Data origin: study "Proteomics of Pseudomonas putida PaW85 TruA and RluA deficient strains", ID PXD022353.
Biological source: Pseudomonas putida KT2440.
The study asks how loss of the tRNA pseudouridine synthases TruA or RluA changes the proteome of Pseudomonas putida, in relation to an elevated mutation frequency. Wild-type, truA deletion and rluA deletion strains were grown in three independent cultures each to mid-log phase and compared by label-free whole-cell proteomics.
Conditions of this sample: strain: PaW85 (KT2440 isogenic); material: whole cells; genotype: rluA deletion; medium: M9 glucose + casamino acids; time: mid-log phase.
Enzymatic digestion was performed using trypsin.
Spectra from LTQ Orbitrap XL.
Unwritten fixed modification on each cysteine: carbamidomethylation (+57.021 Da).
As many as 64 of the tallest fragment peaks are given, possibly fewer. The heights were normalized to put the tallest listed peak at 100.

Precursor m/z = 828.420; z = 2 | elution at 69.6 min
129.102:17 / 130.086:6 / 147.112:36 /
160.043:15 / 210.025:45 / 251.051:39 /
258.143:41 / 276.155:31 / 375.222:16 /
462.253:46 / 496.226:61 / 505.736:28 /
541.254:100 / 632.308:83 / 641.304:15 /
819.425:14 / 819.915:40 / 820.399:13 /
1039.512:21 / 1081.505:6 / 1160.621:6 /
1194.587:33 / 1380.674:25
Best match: RSHDALSENALSVEK
Probability: 99%
Theoretical neutral mass: 1654.8275 Da
Bond coverage: 7 of 14
Protein's organism: Pseudomonas putida
Observed mass: 1654.825 Da
Assigned peaks: {"147.112": "y1 +K", "276.155": "y2 +E", "375.222": "y3 +V", "462.253": "y4 +S", "1160.621": "y11", "496.226": "b4", "505.736": "b9^2", "1081.505": "b10 +A", "541.254": "b10^2", "1194.587": "b11 +L", "641.304": "b12^2 +S", "1380.674": "b13 +V", "129.102": "y1-H2O", "130.086": "y1-NH3", "258.143": "y2-H2O", "632.308": "b12-H2O^2", "819.425": "precursor-H2O^2", "819.915": "precursor-NH3^2"}